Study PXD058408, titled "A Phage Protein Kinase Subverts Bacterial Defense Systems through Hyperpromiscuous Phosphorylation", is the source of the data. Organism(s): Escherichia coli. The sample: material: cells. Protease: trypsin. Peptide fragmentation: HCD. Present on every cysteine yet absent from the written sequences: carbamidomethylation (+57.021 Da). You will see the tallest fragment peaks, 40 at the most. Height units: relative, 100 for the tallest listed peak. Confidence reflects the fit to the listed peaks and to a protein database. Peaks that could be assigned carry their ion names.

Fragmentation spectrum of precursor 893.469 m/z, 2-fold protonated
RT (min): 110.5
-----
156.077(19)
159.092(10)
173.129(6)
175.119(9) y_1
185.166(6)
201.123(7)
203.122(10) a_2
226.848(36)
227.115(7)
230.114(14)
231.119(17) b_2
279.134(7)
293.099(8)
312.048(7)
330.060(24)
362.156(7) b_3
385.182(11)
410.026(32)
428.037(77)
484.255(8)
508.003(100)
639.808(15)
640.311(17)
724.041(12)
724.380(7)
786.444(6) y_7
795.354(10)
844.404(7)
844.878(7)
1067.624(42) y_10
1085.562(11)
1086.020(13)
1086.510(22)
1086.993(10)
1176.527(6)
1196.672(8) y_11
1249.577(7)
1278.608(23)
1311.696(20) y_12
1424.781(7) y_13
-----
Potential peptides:
1. VMMIDEPAILDQAIAR (prob. 90%)
Modifications: none
Chemical formula: C77H132N20O24S2
Monoisotopic mass: 1784.9165 Da
Explained intensity: 19%
Bonds covered: 7 of 15
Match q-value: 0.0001
Observed mass: 1784.923 Da